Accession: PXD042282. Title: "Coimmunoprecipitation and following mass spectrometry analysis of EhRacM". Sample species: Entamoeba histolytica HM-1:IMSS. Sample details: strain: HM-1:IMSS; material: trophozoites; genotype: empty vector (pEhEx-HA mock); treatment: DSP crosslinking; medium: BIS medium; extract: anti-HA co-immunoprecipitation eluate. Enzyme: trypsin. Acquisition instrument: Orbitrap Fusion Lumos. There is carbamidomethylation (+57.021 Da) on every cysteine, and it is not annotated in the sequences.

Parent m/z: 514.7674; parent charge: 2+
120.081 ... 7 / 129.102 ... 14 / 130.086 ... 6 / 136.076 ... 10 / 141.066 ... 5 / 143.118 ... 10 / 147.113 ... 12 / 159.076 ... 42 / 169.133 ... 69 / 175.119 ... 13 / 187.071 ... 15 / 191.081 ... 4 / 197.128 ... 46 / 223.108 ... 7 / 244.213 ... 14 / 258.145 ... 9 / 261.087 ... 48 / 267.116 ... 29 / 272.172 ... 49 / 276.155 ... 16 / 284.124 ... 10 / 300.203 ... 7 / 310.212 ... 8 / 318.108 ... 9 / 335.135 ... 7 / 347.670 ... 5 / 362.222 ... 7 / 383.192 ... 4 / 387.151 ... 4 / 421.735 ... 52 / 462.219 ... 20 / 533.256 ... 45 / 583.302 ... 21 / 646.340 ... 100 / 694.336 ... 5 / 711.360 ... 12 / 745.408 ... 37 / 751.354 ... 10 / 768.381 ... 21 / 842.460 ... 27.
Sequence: DAPVIAGEEK
Posterior probability: 99%
Modifications: none | Calculated monoisotopic mass: 1027.5186 Da | Error: +1.6 ppm | Share of listed intensity explained: 64% | Cleavages seen: 7 of 9 | Taxon: Entamoeba histolytica | Observed mass: 1027.520 Da
Annotation:
646.340  y6
169.133  PV-CO internal
421.735  y8(2+)
197.128  PV internal
533.256  y5
159.076  a2
745.408  y7
842.460  y8
462.219  y4
276.155  y2
187.071  b2
129.102  y1-H2O
147.113  y1
284.124  b3
258.145  y2-H2O
310.212  PVI internal
130.086  y1-NH3
383.192  b4
387.151  AGEE internal